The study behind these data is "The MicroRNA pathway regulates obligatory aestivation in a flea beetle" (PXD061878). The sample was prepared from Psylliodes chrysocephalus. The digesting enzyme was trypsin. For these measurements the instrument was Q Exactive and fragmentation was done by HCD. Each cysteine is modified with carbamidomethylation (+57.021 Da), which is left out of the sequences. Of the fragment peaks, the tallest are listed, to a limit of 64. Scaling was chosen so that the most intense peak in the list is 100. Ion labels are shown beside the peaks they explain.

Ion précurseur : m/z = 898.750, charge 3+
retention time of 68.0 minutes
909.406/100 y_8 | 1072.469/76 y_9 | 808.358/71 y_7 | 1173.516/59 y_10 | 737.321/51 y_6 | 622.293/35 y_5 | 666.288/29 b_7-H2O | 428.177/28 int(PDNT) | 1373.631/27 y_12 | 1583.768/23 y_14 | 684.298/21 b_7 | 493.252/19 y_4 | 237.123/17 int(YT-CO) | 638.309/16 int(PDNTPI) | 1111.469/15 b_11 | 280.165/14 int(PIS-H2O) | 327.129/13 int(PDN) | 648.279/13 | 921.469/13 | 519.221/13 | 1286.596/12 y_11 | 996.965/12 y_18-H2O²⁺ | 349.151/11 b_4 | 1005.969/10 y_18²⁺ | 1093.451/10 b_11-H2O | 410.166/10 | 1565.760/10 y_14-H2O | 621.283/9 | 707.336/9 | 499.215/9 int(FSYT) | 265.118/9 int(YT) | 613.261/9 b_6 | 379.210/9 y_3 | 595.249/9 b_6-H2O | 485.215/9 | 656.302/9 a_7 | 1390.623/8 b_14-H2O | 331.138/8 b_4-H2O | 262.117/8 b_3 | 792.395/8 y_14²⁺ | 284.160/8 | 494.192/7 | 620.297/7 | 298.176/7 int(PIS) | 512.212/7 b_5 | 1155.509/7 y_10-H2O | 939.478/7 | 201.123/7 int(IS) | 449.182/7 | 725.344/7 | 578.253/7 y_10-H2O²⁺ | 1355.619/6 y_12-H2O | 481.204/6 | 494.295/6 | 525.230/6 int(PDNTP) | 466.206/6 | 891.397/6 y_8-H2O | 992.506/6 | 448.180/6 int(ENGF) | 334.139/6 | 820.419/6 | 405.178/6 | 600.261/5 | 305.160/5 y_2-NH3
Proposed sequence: GGFSYTAPDNTPISLTYTADENGFR (prob. 99%)
Mods: none
Theoretical neutral mass: 2693.2245 Da
Matched intensity: 83%
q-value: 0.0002
Protein's organism: Psylliodes chrysocephalus
Order not fixed by the main ion series: G1-F3, P8-T11, P12-I13, G23-R25